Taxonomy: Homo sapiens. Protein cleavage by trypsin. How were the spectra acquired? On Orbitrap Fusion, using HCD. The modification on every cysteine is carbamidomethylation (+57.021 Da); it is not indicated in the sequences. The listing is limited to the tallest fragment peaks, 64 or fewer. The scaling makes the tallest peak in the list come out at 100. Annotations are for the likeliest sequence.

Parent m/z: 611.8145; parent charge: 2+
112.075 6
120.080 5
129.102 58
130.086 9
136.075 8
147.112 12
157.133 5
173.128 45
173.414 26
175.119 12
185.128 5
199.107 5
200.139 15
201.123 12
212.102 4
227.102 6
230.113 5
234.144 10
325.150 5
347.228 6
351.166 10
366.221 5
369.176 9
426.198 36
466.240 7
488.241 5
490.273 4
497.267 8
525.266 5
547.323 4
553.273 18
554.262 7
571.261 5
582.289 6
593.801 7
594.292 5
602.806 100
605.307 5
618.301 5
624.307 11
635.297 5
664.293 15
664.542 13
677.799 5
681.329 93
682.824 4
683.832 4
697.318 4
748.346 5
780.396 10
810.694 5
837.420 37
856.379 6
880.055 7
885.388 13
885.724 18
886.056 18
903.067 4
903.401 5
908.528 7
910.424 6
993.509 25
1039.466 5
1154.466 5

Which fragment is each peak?
175.119: y1 +R, 466.240: y4 +GSF, 553.273: y5 +S, 624.307: y6 +A, 681.329: y7 +G, 780.396: y8 +V, 837.420: y9 +G, 993.509: y10 +K(+27.99), 230.113: b2 +QT, 212.102: b2-H2O, 369.176: b3-NH3, 426.198: b4-NH3, 525.266: b5-NH3, 582.289: b6-NH3, 602.806: parent-H2O++, 120.080: Imm-F

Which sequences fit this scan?
QTK(+27.99)GVGASGSFR
Confidence: 90%